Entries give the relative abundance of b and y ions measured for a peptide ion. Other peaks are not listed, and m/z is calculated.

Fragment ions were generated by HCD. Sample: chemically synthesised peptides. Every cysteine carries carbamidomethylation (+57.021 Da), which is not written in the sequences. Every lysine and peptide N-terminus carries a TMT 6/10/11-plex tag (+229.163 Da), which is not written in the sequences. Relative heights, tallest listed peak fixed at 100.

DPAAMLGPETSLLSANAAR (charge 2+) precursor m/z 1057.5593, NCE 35
<peaks>
> 175.119 15 <y1>
> 246.156 2 <y2>
> 317.193 3 <y3>
> 345.197 100 <b1>
> 431.236 3 <y4>
> 442.250 6 <b2>
> 502.273 4 <y5>
> 513.287 20 <b3>
> 584.324 38 <b4>
> 589.305 6 <y6>
> 702.389 4 <y7>
> 715.365 32 <b5>
> 815.473 3 <y8>
> 828.449 19 <b6>
> 885.470 14 <b7>
> 902.505 5 <y9>
> 1003.553 8 <y10>
> 1111.566 2 <b9>
> 1132.596 1 <y11>
> 1212.613 2 <b10>
> 1229.648 11 <y12>
> 1286.670 24 <y13>
> 1299.645 1 <b11>
> 1399.754 11 <y14>
> 1412.729 1 <b12>
> 1525.813 1 <b13>
> 1530.794 7 <y15>
> 1601.832 4 <y16>
> 1672.869 2 <y17>
> 1769.921 20 <y18>
</peaks>

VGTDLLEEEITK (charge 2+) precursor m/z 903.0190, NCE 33
<peaks>
> 329.239 45 <b1>
> 376.276 47 <y1>
> 386.260 12 <b2>
> 477.323 47 <y2>
> 487.308 10 <b3>
> 590.407 31 <y3>
> 602.335 100 <b4>
> 715.419 27 <b5>
> 719.450 21 <y4>
> 828.503 28 <b6>
> 848.493 28 <y5>
> 957.545 25 <b7>
> 977.535 23 <y6>
> 1086.588 16 <b8>
> 1090.619 16 <y7>
> 1203.703 37 <y8>
> 1215.631 24 <b9>
> 1318.730 6 <y9>
> 1328.715 13 <b10>
> 1419.778 3 <y10>
> 1429.762 6 <b11>
> 1476.799 19 <y11>
</peaks>

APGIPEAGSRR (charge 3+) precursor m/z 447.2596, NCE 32
<peaks>
> 175.119 21 <y1>
> 238.140 2 <y4^2+>
> 273.659 67 <y5^2+>
> 301.207 25 <b1>
> 386.707 100 <y7^2+>
> 418.252 2 <y3>
> 443.249 2 <y8^2+>
> 455.282 60 <b3>
> 471.759 1 <y9^2+>
> 475.274 9 <y4>
> 520.286 32 <y10^2+>
> 546.311 12 <y5>
> 568.366 74 <b4>
> 583.330 11 <b10^2+>
> 675.353 8 <y6>
> 772.406 17 <y7>
> 794.461 14 <b6>
</peaks>

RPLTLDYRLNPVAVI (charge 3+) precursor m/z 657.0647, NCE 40
<peaks>
> 132.102 36 <y1>
> 193.639 3 <b1^2+>
> 231.170 31 <y2>
> 298.708 3 <b3^2+>
> 386.271 51 <b1>
> 405.774 5 <b5^2+>
> 463.287 100 <b6^2+>
> 544.819 7 <b7^2+>
> 622.869 13 <b8^2+>
> 679.411 5 <b9^2+>
> 736.433 54 <b10^2+>
> 784.959 20 <b11^2+>
> 834.493 49 <b12^2+>
> 870.012 72 <b13^2+>
> 925.567 64 <b6>
> 1044.620 10 <y9>
</peaks>

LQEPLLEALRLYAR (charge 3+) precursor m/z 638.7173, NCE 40
<peaks>
> 175.119 54 <y1>
> 246.156 7 <y2>
> 339.706 2 <y5^2+>
> 343.254 27 <b1>
> 396.248 2 <y6^2+>
> 409.219 9 <y3>
> 431.767 33 <y7^2+>
> 471.313 37 <b2>
> 496.288 3 <y8^2+>
> 522.303 19 <y4>
> 552.830 3 <y9^2+>
> 600.355 100 <b3>
> 609.372 2 <y10^2+>
> 657.898 46 <y11^2+>
> 678.405 1 <y5>
> 696.924 8 <b10^2+>
> 697.408 17 <b4>
> 722.420 7 <y12^2+>
> 753.466 3 <b11^2+>
> 786.449 14 <y13^2+>
> 791.489 2 <y6>
> 810.492 45 <b5>
> 834.998 7 <b12^2+>
> 862.526 4 <y7>
> 870.516 10 <b13^2+>
> 923.576 10 <b6>
> 991.568 3 <y8>
> 1052.619 9 <b7>
> 1104.652 2 <y9>
> 1123.656 4 <b8>
> 1217.736 1 <y10>
> 1236.740 1 <b9>
> 1314.789 6 <y11>
> 1443.832 1 <y12>
</peaks>

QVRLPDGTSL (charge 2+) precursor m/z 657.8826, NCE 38
<peaks>
> 132.102 4 <y1>
> 219.134 16 <y2>
> 358.229 13 <b1>
> 457.297 7 <b2>
> 469.785 100 <b6^2+>
> 498.295 7 <b7^2+>
> 548.819 9 <b8^2+>
> 589.283 9 <y6>
> 592.335 16 <b9^2+>
> 613.398 4 <b3>
> 702.367 2 <y7>
> 858.468 2 <y8>
> 938.562 2 <b6>
> 957.536 7 <y9>
> 995.584 2 <b7>
> 1096.631 2 <b8>
</peaks>